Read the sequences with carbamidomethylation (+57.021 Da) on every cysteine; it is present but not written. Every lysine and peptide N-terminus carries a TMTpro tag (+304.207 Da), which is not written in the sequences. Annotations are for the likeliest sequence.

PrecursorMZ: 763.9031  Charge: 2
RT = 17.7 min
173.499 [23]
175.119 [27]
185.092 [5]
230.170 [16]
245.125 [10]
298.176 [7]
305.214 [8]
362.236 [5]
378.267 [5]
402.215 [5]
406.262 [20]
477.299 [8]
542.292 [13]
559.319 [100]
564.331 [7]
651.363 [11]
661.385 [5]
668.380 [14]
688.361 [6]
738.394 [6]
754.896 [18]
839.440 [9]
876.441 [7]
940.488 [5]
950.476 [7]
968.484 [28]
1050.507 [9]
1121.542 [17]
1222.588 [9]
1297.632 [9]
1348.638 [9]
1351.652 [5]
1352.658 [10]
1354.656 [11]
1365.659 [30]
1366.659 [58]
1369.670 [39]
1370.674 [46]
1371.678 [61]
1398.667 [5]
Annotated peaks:
175.119	y1+ +R
559.319	y5+
688.361	y6+ +E
876.441	y8+ +ST
1050.507	y10+ +SS
1121.542	y11+ +A
406.262	b1+ +T
477.299	b2+ +A
564.331	b3+ +S
651.363	b4+ +S
738.394	b5+ +S
839.440	b6+ +T
968.484	b7+ +E
245.125	y2-NH3+
542.292	y5-NH3+
950.476	b7-H2O+
378.267	a1+
940.488	a7+
754.896	parent-H2O++
185.092	internal PS
298.176	internal PSI
305.214	intact tag
Top candidate: TASSSTEPSISR
Certainty: high, 99%
Molecular formula: C56[13C]7H108N16[15N]2O25; Monoisotopic mass: 1525.7909 Da; Bonds covered: 8 of 11; Protein: Oxysterol-binding protein (Osbpl6, A6HMH4); Protein's organism: Rattus norvegicus; Precursor neutral mass: 1525.792 Da

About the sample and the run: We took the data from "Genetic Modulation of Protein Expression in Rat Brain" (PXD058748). Sample origin: Rattus norvegicus. Conditions of this sample: material: whole brain. Enzyme: trypsin. MS2 spectra: HCD, acquired on Orbitrap Fusion.